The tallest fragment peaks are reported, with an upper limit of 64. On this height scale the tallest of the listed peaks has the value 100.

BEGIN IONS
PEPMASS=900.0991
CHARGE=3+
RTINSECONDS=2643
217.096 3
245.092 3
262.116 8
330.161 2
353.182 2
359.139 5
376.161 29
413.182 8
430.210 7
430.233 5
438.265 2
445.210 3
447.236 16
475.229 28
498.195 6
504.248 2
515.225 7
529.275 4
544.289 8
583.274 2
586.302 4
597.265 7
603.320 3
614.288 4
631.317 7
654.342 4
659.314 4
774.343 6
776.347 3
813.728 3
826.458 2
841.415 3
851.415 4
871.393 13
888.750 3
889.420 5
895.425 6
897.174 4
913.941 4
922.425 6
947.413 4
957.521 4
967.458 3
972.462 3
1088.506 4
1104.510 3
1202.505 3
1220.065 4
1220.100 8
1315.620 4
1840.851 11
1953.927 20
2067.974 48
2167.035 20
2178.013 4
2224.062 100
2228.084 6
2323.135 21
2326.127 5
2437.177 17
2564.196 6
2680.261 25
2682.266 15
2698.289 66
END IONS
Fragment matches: 430.233 -> y4, 544.289 -> y5, 659.314 -> y6, 330.161 -> y6++, 774.343 -> y7, 972.462 -> y9, 1202.505 -> y11, 1315.620 -> y12, 871.393 -> y15++, 1840.851 -> y16, 1953.927 -> y17, 2067.974 -> y18, 2167.035 -> y19, 2224.062 -> y20, 2323.135 -> y21, 262.116 -> b2, 376.161 -> b3, 475.229 -> b4, 631.317 -> b6, 957.521 -> b9, 2437.177 -> b22, 245.092 -> b2-NH3, 359.139 -> b3-NH3, 515.225 -> b5-NH3, 614.288 -> b6-NH3, 841.415 -> b8-NH3, 447.236 -> a4, 2698.289 -> p, 529.275 -> internal NLVW(ox)
Rank 1: FNNVGVNLVW(ox)SHLDDVVDDNPASR
Est. probability: 70%
Not ruled out: none in contention

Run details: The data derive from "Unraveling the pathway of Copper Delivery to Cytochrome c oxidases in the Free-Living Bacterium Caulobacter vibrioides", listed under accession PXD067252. Derived from Caulobacter vibrioides NA1000. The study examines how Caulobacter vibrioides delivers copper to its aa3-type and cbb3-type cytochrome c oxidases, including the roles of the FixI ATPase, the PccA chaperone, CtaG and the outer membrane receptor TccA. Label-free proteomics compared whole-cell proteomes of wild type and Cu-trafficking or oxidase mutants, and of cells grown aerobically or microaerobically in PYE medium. Digestion of the proteins employed trypsin. MS/MS acquired on timsTOF Pro.